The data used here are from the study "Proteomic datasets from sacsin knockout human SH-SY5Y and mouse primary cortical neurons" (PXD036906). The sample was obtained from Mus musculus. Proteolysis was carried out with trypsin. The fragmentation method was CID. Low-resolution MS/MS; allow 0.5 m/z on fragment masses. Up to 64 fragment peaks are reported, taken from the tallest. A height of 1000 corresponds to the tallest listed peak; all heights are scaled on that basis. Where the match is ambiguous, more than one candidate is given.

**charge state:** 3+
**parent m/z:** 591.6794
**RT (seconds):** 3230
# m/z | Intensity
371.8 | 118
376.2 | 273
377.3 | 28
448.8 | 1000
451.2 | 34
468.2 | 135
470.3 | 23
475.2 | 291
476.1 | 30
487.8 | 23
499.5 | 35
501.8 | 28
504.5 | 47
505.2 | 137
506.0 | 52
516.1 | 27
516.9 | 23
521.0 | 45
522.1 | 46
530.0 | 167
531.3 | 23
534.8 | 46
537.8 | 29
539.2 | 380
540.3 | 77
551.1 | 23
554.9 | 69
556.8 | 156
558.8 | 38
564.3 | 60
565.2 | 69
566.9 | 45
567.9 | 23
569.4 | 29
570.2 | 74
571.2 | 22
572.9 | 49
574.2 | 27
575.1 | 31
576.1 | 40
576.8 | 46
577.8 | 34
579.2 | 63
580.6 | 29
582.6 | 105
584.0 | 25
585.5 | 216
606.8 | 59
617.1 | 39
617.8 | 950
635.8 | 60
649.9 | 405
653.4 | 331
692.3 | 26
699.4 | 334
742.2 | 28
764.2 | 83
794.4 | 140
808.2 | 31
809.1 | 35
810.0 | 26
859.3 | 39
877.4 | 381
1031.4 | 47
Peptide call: GGAPGQAPGALPGPGLVK(tmt)
Confidence in the match: 99%
Next best: -
Mods: a TMT 6/10/11-plex tag on K18
Monoisotopic mass: 1772.0148 Da
Explained intensity: 73%
Protein: Dynactin subunit 1 (Dctn1, O08788)
Order taken from the database: G1-A3, P4-Q6, G9-A10, P12-G13, P14-L16
Marked peaks: 448.8 (y7 2+); 617.8 (y11 2+); 649.9 (b16 2+); 877.4 (b11); 539.2 (b7); 699.4 (b17 2+); 653.4 (y12 2+); 475.2 (y2); 376.2 (y1); 585.5 (p-H2O 3+); 794.4 (y15 2+); 505.2 (y8 2+); 468.2 (b6); 371.8 (y5 2+); 764.2 (b10); 540.3 (b7 13C); 1031.4 (b13); 476.1 (y2 13C); 569.4 (y10 2+); 377.3 (y1 13C)